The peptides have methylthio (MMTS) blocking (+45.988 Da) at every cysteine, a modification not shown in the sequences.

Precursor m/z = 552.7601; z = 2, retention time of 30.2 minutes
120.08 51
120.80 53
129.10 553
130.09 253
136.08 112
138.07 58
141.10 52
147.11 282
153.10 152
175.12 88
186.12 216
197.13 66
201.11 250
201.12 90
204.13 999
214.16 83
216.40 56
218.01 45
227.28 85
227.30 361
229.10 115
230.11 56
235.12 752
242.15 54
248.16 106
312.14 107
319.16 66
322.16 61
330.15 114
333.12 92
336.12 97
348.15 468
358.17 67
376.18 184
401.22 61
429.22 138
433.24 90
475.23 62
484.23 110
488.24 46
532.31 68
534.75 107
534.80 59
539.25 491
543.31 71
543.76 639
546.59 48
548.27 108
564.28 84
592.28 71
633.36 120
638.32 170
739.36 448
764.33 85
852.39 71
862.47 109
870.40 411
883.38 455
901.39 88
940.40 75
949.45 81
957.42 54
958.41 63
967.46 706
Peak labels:
- 204.13: y2
- 235.12: b2
- 967.46: y9
- 543.76: p-H2O^2
- 129.10: y1-H2O
- 539.25: y5
- 348.15: b3-H2O
- 883.38: b8-H2O
- 739.36: y7
- 870.40: y8
- 147.11: y1
- 130.09: y1-NH3
- 201.11: internal PM-CO
- 186.12: y2-H2O
- 376.18: y4
- 638.32: y6
- 429.22: internal PMTV
- 229.10: internal PM
- 330.15: internal PMT
- 136.08: immonium Y
- 484.23: y9^2
- 548.27: b5-H2O
- 312.14: internal PMT-H2O
- 336.12: internal YGD
- 201.12: internal TV
- 901.39: b8
- 949.45: y9-H2O
- 940.40: b9-H2O
- 852.39: y8-H2O
- 592.28: internal PMTVY
- 358.17: y4-H2O
- 319.16: y3
- 958.41: b9
- 475.23: y9-H2O^2
Candidate: HPMTVYGDGK (confident)
Chemical formula: C48H73N13O15S; Calculated mass: 1103.5070 Da; Mass error: -1.2 ppm; Share of listed intensity explained: 78%; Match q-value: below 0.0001; Order not fixed by the main ion series: none

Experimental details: Sample organism: Arabidopsis thaliana. The study tests whether the nine ATG8 isoforms of Arabidopsis thaliana have specialised functions, using a nonuple atg8 mutant complemented with single isoforms. Proximity labelling proteomics (TurboID fused to ATG8A or ATG8H, with TurboID alone as control) in seedlings under nitrogen starvation or control medium identifies isoform-specific interactors. Experimental condition: strain: Col-0; material: seedlings, 7-day-old; extract: streptavidin pull-down of biotinylated proteins, on-bead trypsin digest. Proteolysis was carried out with trypsin. Acquisition: HCD on Orbitrap Exploris 480.